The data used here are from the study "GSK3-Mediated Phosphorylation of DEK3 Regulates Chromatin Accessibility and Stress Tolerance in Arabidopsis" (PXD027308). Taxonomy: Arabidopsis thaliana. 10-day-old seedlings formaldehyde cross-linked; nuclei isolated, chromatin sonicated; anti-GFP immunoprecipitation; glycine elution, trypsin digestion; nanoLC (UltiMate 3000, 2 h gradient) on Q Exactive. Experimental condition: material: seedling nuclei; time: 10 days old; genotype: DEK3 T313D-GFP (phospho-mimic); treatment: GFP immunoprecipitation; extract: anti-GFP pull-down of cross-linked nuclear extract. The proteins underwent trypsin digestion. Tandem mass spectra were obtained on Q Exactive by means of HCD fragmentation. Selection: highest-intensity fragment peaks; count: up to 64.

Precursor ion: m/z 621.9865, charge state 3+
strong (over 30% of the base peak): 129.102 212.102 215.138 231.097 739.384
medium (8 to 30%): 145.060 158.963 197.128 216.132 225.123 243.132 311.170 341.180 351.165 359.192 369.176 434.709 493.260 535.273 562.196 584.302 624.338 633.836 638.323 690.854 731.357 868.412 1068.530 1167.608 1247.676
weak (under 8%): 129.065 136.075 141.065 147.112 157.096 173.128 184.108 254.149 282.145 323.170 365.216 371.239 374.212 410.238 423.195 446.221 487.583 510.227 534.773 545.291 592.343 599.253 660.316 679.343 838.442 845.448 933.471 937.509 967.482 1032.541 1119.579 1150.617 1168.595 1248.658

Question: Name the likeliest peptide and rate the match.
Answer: ELGSPNVVTVHADVSKPD, probability 0.99

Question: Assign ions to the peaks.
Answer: GS internal = 145.06 | PN-28 internal = 184.11 | PN internal = 212.10 | a2 = 215.14 | SK internal = 216.13 | b2-18 = 225.12 | y2 = 231.10 | b2 = 243.13 | b3-18 = 282.15 | PNV internal = 311.17 | y3-18 = 341.18 | y3 = 359.19 | b4-18 = 369.18 | PNVV internal = 410.24 | VHAD internal = 423.20 | y8^2 = 434.71 | y4 = 446.22 | y10^2 = 534.77 | y10^2 isotope = 535.27 | y5 = 545.29 | y11^2 = 584.30 | y12^2 = 633.84 | y6 = 660.32 | b7-18 = 679.34 | y13^2 = 690.85 | y7 = 731.36 | y14^2 = 739.38 | y8 = 868.41 | y9 = 967.48 | y10 = 1068.53 | y11 = 1167.61 | y12-18 = 1248.66

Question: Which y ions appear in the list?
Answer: y2, y3, y4, y5, y6, y7, y8, y9, y10, y11, y12, y13 and y14.